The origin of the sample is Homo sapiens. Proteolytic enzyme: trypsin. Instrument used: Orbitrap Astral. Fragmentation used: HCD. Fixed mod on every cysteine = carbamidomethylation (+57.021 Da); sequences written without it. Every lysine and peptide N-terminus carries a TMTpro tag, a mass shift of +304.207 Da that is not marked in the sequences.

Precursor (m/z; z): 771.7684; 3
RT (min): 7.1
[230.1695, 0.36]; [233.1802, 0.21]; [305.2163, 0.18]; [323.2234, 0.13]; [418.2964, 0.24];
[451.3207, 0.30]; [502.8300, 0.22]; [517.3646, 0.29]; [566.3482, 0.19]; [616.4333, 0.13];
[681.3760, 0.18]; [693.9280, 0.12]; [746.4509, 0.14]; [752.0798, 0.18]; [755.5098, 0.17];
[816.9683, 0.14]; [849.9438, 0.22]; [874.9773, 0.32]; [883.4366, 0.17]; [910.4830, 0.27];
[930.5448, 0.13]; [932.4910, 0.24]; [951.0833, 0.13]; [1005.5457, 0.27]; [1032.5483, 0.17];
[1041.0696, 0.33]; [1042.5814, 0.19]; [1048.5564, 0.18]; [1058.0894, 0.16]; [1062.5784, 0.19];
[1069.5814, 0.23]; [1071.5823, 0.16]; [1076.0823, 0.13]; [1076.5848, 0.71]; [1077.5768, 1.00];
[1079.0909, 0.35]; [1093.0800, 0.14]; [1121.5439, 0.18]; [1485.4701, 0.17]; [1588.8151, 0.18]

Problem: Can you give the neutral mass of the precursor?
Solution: The calculation (m/z − 1.00728) × 3 returns 2312.283 Da.

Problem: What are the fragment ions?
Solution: cleaved tag = 305.2163; b1 = 418.2964; y1 = 451.3207; b2 = 517.3646; y2 = 566.3482; b3 = 616.4333; y3 = 681.3760; b4-NH3 = 755.5098; b12++ = 816.9683; y5 = 883.4366

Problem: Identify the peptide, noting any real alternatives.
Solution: LVVRPYTPISSDDDK
Certainty: 0.99

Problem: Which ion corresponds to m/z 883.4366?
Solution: The ion y5 accounts for m/z 883.4366: the last 5 residues (SDDDK), charge 1+.

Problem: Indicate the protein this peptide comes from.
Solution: NADH-cytochrome b5 reductase 3 (CYB5R3, P00387), residues 89 to 103.

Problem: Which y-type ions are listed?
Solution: y1, y2, y3 and y5.